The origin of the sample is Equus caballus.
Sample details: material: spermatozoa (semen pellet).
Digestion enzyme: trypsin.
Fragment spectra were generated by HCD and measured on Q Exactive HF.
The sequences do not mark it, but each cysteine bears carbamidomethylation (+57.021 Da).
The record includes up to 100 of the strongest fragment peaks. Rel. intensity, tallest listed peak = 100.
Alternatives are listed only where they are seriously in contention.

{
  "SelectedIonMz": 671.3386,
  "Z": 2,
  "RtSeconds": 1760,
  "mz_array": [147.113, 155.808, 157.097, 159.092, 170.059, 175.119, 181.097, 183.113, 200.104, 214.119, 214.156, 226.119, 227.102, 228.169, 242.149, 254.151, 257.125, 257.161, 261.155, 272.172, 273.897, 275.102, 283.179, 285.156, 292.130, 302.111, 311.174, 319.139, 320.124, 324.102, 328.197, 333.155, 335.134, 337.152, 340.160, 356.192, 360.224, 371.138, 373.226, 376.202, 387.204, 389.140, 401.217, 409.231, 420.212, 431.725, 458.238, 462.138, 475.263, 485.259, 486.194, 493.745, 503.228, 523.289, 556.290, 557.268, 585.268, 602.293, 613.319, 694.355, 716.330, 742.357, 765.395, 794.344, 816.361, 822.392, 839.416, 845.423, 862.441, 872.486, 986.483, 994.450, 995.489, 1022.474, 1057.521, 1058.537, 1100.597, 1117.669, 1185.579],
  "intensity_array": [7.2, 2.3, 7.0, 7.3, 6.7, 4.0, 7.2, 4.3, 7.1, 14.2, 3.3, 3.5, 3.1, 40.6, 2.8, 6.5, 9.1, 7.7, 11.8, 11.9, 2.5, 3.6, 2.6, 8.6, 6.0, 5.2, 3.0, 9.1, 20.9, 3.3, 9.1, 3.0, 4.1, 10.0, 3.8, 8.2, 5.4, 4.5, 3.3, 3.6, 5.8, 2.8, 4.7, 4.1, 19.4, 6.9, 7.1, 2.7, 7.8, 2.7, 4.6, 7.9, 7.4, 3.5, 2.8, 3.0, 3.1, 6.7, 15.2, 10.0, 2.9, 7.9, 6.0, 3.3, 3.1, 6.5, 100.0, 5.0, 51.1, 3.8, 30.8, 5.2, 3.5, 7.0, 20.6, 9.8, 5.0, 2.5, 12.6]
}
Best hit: GVGAAFPEGFHPR
Chance of being right: 99%
Other candidates: nothing close
Chemical formula: C62H88N18O16
Precursor error: +0.1 ppm
Intensity explained: 44%
From protein: Hormone-sensitive lipase (LIPE, A0A5F5PSX1)
Position in protein: 954-966
Observed mass: 1340.663 Da
Residues whose order the peaks leave open: G1-V2, G9-F10
What each peak is: 157.10 (b2); 175.12 (y1); 200.10 (internal-GAA); 214.12 (b3); 227.10 (internal-PE); 257.16 (a4); 272.17 (y2); 285.16 (b4); 328.20 (a5); 356.19 (b5); 387.20 (internal-AAFP); 409.23 (y3); 420.21 (y7²⁺); 493.75 (y8²⁺); 613.32 (y5); 742.36 (y6); 822.39 (y7-NH3); 839.42 (y7); 986.48 (y8); 1057.52 (y9); 1185.58 (y11)